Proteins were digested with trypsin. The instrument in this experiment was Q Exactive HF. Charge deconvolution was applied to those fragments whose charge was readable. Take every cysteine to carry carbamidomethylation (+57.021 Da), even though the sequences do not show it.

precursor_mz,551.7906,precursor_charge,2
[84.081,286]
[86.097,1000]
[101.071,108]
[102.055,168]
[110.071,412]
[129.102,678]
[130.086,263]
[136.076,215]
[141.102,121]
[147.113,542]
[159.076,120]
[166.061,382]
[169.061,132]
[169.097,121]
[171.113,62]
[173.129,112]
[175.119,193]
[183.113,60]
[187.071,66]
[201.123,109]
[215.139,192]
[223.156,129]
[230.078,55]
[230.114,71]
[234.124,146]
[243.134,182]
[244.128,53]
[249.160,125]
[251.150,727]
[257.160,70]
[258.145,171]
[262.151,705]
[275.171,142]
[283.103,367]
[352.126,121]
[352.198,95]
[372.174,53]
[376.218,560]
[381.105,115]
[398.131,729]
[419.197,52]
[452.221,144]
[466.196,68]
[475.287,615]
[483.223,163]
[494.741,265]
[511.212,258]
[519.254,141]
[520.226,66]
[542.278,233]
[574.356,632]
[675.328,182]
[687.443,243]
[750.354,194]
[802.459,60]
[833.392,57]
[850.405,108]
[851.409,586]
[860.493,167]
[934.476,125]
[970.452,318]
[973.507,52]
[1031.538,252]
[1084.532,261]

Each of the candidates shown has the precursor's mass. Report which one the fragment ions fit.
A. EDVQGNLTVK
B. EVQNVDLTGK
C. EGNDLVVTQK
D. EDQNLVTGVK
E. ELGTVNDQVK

C = EGNDLVVTQK. Matches (b and y ions) = 2 for A, 1 for B, 8 for C, 1 for D and 2 for E.

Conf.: 99%
Ion assignments:
84.08 imm(K-NH3)
86.10 imm(L/I)
101.07 imm(Q)
102.06 a(1)
129.10 y(1)-H2O
130.09 y(1)-NH3
147.11 y(1)
159.08 a(2)
169.06 b(2)-H2O
187.07 b(2)
257.16 y(2)-H2O
258.15 y(2)-NH3
275.17 y(2)
283.10 b(3)-H2O
376.22 y(3)
398.13 b(4)-H2O
475.29 y(4)
511.21 b(5)-H2O
574.36 y(5)
687.44 y(6)
802.46 y(7)